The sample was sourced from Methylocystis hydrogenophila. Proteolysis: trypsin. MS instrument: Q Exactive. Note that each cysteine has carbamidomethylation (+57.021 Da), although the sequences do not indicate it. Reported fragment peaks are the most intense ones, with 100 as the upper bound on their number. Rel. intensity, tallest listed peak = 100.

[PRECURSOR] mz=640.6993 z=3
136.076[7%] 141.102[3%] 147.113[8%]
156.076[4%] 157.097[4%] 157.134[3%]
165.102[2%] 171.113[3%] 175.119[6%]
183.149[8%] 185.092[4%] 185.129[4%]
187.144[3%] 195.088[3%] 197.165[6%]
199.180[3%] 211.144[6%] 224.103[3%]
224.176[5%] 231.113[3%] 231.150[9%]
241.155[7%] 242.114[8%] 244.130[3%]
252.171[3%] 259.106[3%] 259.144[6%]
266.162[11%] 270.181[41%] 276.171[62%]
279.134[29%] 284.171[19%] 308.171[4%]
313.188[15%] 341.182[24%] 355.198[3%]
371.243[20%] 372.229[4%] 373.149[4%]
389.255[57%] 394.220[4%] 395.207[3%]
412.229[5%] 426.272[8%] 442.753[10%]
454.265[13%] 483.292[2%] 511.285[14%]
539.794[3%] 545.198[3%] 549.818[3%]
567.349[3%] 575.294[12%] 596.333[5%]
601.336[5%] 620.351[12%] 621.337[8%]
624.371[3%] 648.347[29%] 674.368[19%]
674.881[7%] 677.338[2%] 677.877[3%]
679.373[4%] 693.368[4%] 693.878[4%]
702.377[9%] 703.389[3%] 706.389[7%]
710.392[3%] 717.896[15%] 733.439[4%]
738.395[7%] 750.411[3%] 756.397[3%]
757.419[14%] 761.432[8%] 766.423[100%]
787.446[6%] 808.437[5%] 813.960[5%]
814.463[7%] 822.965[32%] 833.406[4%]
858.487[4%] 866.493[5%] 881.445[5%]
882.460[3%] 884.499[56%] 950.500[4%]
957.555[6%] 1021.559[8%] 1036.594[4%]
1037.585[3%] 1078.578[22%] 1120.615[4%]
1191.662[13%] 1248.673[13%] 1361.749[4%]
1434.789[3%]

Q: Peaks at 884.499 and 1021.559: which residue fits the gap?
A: Observed difference: 137.060. Matching residue: histidine (H). Residue mass: 137.059.

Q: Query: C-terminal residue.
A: K (lysine).

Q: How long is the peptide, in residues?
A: A total of 17 residues.

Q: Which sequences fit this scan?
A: {"FKLPSGVIGHPIVYQHK": "confident"}

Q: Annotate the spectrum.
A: 136.076 (imm Y), 147.113 (y1), 157.097 (internal GV), 171.113 (internal IG), 183.149 (internal LP-CO), 185.092 (internal PS), 195.088 (internal GH), 211.144 (internal LP), 224.103 (internal PSG-H2O), 242.114 (internal PSG), 244.130 (internal SGV), 259.144 (b2-NH3), 266.162 (y2-H2O), 270.181 (internal GVI), 276.171 (b2), 284.171 (y2), 308.171 (internal IGH), 341.182 (internal PSGV), 355.198 (internal LPSG), 371.243 (b3-H2O), 372.229 (b3-NH3), 389.255 (b3), 394.220 (y3-H2O), 395.207 (y3-NH3), 412.229 (y3), 426.272 (internal KLPS), 442.753 (y7++), 454.265 (internal PSGVI), 511.285 (y8++), 539.794 (y9++), 575.294 (y4), 596.333 (y10++), 601.336 (internal PIVYQ), 674.368 (y5), 717.896 (y13++), 738.395 (internal PIVYQH), 757.419 (y14-H2O++), 766.423 (y14++), 787.446 (y6), 813.960 (y15-H2O++), 814.463 (y15-H2O++ iso1), 822.965 (y15++), 884.499 (y7), 1021.559 (y8), 1036.594 (b10), 1078.578 (y9), 1191.662 (y10), 1434.789 (y13)

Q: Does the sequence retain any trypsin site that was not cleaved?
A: 1 in total, after K2.

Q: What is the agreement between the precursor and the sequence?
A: The calculated m/z is 640.7000, so the error is -1.1 ppm.

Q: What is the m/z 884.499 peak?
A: The peak at m/z 884.499 comes from y7, that is, the last 7 residues (PIVYQHK), charge 1+.

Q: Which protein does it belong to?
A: Methanol dehydrogenase (LMG27198_46080, A0A9W6LUK1, Methylocystis echinoides), residues 537 to 553 (not unique: other genes encoding it, 2).